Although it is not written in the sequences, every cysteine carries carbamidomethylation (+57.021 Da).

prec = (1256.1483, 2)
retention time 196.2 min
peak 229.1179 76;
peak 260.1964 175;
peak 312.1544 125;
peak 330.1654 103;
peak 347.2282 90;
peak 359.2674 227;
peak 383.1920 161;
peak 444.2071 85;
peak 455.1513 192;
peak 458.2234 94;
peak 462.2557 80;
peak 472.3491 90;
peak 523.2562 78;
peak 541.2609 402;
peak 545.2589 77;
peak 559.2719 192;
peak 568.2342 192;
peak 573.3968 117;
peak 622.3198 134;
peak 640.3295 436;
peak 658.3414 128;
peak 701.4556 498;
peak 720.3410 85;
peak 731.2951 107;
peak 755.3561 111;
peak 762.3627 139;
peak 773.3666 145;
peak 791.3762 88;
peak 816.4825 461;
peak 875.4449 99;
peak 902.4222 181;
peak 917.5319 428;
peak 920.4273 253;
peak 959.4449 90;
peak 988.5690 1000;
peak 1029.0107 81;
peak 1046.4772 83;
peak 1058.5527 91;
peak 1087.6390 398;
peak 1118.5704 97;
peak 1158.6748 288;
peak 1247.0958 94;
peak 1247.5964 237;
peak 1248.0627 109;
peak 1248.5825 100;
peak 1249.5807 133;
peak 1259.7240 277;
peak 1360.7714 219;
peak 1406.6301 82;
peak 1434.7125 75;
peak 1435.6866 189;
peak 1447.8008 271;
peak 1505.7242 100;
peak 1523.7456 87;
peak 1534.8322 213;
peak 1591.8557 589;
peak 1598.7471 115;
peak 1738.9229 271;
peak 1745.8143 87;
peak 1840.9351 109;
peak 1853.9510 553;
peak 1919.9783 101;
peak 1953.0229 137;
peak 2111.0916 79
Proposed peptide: DLTAGTVDFGSSTTAVATN[Deamidated]GATIVLK (very high, 99%)
Theoretical neutral mass: 2510.2752 Da; Share of listed intensity explained: 73%; Measured neutral mass: 2510.282 Da
Peak annotations:
y2: 260.1964
y3: 359.2674
y4: 472.3491
y5: 573.3968
y7: 701.4556
y8: 816.4825
y9: 917.5319
y10: 988.5690
y11: 1087.6390
y12: 1158.6748
y13: 1259.7240
y14: 1360.7714
y15: 1447.8008
y16: 1534.8322
y17: 1591.8557
y18: 1738.9229
y19: 1853.9510
y20: 1953.0229
y22: 2111.0916
b2: 229.1179
b3: 330.1654
b5: 458.2234
b6: 559.2719
b7: 658.3414
b8: 773.3666
b9: 920.4273
b3-H2O: 312.1544
b4-H2O: 383.1920
b6-H2O: 541.2609
b7-H2O: 640.3295
b8-H2O: 755.3561
b9-H2O: 902.4222
b10-H2O: 959.4449
b11-H2O: 1046.4772
b16-H2O: 1505.7242

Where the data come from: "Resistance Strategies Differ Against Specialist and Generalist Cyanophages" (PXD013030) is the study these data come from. Sample details: organism: Synechococcus; treatment: cyanophage infection. Protease used: trypsin. Data were collected with HCD fragmentation on Q Exactive.